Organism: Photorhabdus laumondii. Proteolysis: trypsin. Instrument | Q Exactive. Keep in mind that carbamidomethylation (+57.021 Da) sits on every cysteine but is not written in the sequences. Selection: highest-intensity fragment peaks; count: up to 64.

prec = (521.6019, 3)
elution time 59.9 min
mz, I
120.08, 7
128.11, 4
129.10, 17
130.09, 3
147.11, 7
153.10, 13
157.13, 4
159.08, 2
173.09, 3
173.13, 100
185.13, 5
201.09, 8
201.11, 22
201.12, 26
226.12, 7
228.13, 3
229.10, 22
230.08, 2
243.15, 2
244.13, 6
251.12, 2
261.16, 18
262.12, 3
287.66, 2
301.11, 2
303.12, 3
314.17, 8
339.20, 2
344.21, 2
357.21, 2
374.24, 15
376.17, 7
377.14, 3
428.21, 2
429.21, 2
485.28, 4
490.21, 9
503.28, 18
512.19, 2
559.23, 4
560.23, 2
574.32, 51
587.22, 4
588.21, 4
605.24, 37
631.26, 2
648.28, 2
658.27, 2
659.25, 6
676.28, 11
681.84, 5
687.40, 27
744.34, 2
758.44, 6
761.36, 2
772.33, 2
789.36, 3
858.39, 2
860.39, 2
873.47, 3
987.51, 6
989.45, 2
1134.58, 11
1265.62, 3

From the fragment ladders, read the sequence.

A neutral mass of 1561.784 Da follows from the precursor at m/z 521.6019 with charge 3+.

For the y series, read from the C-terminus and start from water plus a proton (19.018):
y1 147.11: +128.09 = K
y2 261.16: +114.05 = N
y3 374.24: +113.08 = L/I
y4 503.28: +129.04 = E
y5 574.32: +71.04 = A
y6 687.40: +113.08 = L/I
y7 758.44: +71.04 = A
y8 873.47: +115.03 = D
y9 987.51: +114.04 = N
y10 1134.58: +147.07 = F
y11 1265.62: +131.04 = M
Delta (MH+ - last y): 297.17 = residues left unassigned

So far the sequence reads {297.17}MFNDALAELNK, with masses in place of the unread parts. L = Leu or Ile.

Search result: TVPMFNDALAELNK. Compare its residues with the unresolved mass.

TVP weighs 297.169, for the gap of 297.17.
Its calculated mass is 1561.781 Da, and the precursor gives 1561.784.

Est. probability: 99%
Fragment annotation: imm F at 120.08, y(1)-H2O+ at 129.10, y(1)-NH3+ at 130.09, y(1)+ at 147.11, int AL-CO at 157.13, int AE-CO at 173.09, a(2)+ at 173.13, int AL at 185.13, int AE at 201.09, int PM-CO at 201.11, b(2)+ at 201.12, int LN at 228.13, int PM at 229.10, int ND at 230.08, y(2)-H2O+ at 243.15, y(2)-NH3+ at 244.13, y(2)+ at 261.16, int FN at 262.12, y(5)++ at 287.66, int NDA at 301.11, int LAE at 314.17, y(6)++ at 344.21, y(3)-NH3+ at 357.21, y(3)+ at 374.24, int PMF at 376.17, int FND at 377.14, int AELN at 428.21, y(4)-H2O+ at 485.28, int PMFN at 490.21, y(4)+ at 503.28, y(5)+ at 574.32, int PMFND at 605.24, int PMFNDA at 676.28, y(12)++ at 681.84, y(6)+ at 687.40, y(7)+ at 758.44, b(8)-H2O+ at 858.39, y(8)+ at 873.47, y(9)+ at 987.51, y(10)+ at 1134.58, y(11)+ at 1265.62